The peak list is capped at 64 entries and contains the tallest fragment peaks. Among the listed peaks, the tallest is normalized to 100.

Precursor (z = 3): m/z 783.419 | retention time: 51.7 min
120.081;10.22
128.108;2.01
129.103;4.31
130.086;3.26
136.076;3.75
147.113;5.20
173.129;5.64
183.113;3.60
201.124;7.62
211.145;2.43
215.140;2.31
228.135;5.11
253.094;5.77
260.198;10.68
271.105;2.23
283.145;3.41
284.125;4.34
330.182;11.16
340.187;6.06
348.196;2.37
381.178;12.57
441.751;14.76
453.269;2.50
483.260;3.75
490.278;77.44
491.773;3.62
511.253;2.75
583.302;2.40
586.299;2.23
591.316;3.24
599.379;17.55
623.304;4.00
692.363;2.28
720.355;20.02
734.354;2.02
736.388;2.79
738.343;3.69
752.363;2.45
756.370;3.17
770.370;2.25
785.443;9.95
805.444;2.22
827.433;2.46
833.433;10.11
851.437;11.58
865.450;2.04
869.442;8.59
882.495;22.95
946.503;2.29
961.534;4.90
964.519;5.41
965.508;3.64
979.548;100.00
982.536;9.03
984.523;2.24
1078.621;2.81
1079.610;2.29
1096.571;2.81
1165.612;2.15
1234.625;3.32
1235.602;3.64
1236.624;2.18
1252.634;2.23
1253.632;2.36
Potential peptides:
* VTFYGSTLLNSSVPPGEPLEIK	very strong, 99%
PTMs: none; Elemental formula: C108H170N24O34; Share of listed intensity explained: 81%; Source protein: Mitochondrial 10-formyltetrahydrofolate dehydrogenase (ALDH1L2, Q3SY69); Location: 264-285; Measured neutral mass: 2347.235 Da; Residues whose order the peaks leave open: V1-T2, G5-L8, G16-E17, P18-E20
Assigned peaks:
  147.113 y1
  260.198 y2
  599.379 y5
  785.443 y7
  882.495 y8
  441.751 y8++
  979.548 y9
  490.278 y9++
  1078.621 y10
  201.124 b2
  348.196 b3
  511.253 b4
  869.442 b8
  982.536 b9
  1096.571 b10
  129.103 y1-H2O
  130.086 y1-NH3
  961.534 y9-H2O
  183.113 b2-H2O
  330.182 b3-H2O
  738.343 b7-H2O
  851.437 b8-H2O
  964.519 b9-H2O
  1252.634 b12-H2O
  173.129 a2
  483.260 a4
  211.145 int(PL)
  215.140 int(TL)
  228.135 int(LN)
  284.125 int(PGE)
  340.187 int(EPL)
  381.178 int(PPGE)
  453.269 int(PLEI)
  591.316 int(PPGEPL)
  623.304 int(PGEPLE)
  120.081 Imm-F
  136.076 Imm-Y
  1253.632 b12-H2O M+1

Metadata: Taxon: Homo sapiens. Which fragmentation method? HCD.